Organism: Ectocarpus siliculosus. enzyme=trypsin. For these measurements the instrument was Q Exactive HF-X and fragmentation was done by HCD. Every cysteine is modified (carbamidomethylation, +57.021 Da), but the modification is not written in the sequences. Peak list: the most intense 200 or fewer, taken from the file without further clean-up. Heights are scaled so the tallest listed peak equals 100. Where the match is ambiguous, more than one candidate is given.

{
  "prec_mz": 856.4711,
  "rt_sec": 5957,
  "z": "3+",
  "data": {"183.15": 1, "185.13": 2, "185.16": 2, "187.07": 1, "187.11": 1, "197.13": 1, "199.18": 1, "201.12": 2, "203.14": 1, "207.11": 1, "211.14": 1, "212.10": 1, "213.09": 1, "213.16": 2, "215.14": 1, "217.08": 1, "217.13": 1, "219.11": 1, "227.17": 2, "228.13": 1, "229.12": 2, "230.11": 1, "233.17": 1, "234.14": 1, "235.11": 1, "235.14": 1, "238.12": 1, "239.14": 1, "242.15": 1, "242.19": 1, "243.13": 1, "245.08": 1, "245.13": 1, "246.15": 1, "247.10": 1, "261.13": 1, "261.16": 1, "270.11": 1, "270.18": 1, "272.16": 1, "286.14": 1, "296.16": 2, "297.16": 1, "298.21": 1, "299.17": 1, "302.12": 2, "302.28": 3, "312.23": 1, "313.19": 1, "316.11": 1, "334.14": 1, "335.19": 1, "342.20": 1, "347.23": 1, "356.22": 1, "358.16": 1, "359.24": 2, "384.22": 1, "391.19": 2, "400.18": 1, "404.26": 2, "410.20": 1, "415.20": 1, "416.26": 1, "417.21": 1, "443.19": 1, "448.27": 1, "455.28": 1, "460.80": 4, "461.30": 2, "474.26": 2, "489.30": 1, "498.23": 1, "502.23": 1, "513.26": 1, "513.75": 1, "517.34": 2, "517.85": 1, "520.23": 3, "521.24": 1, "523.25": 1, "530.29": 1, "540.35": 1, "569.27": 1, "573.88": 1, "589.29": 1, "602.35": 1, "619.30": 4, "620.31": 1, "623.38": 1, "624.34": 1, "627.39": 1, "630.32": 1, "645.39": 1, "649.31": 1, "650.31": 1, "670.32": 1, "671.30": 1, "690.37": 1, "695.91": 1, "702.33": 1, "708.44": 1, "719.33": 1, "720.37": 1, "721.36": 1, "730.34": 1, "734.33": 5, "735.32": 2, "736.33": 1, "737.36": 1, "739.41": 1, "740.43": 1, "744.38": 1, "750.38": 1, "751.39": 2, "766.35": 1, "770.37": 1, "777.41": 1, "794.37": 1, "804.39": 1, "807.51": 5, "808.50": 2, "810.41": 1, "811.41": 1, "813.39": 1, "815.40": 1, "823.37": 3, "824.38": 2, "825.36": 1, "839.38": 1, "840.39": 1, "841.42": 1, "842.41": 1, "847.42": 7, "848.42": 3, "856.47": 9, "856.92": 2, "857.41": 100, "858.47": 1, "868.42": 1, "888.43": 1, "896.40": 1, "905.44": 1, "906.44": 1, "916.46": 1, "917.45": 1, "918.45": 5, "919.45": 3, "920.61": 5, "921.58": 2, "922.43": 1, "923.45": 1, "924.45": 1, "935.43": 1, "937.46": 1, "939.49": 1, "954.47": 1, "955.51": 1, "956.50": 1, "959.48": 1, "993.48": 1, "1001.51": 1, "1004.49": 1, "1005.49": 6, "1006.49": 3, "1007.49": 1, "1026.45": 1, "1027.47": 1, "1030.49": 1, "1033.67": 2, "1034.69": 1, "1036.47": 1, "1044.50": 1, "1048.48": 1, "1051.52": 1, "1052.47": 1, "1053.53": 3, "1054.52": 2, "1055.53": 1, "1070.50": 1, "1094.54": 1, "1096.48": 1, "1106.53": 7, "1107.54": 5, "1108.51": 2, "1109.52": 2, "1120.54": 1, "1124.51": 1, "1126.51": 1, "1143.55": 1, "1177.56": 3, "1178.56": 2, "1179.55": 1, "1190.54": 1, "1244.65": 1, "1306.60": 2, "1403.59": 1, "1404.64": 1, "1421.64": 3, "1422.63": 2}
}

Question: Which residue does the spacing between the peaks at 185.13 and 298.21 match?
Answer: The two peaks differ by 113.08; this matches leucine or isoleucine (L/I), residue mass 113.08.

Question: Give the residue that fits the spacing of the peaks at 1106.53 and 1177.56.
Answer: A gap of 71.03 fits alanine (A), residue mass 71.04.

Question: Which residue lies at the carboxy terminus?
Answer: Arginine, symbol R.

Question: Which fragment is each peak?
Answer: 391.19 = y3 +SER; 520.23 = y4 +E; 619.30 = y5 +V; 734.33 = y6 +D; 847.42 = y7 +L; 918.45 = y8 +A; 1005.49 = y9 +S; 1106.53 = y10 +T; 1177.56 = y11 +A; 589.29 = y11^2+; 1306.60 = y12 +E; 1421.64 = y13 +D; 185.13 = b2 +AI; 298.21 = b3 +L; 540.35 = b5 +KN; 708.44 = b7 +PA; 807.51 = b8 +V; 404.26 = b8^2+; 460.80 = b9^2+ +L; 1033.67 = b10 +L; 517.34 = b10^2+; 573.88 = b11^2+ +L; 695.91 = b13^2+ +DE; 502.23 = y4-H2O; 815.40 = y15-H2O^2+; 856.47 = precursor^3+; 185.16 = internal VL-CO; 199.18 = internal IL-CO; 201.12 = internal LD-CO; 212.10 = internal NP; 213.16 = internal VL; 217.08 = internal ES; 227.17 = internal IL; 229.12 = internal LD; 242.19 = internal LK; 245.08 = internal DE; 272.16 = internal SAL; 316.11 = internal DEA; 342.20 = internal LLD; 358.16 = internal LDE; 455.28 = internal LLLD; 461.30 = b9^2+ isotope; 517.85 = b10^2+ isotope; 521.24 = y4 isotope; 620.31 = y5 isotope; 848.42 = y7 isotope; 1006.49 = y9 isotope; 1007.49 = y9 2nd isotope; 1107.54 = y10 isotope; 1178.56 = y11 isotope

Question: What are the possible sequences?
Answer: {"AILKNPAVLLLDEATSALDVESER": 0.99}

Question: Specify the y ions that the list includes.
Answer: y3, y4, y5, y6, y7, y8, y9, y10, y11, y12 and y13.

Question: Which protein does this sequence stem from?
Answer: Uncharacterized protein (Esi_0000_0244, D8LB49), residues 566 to 589.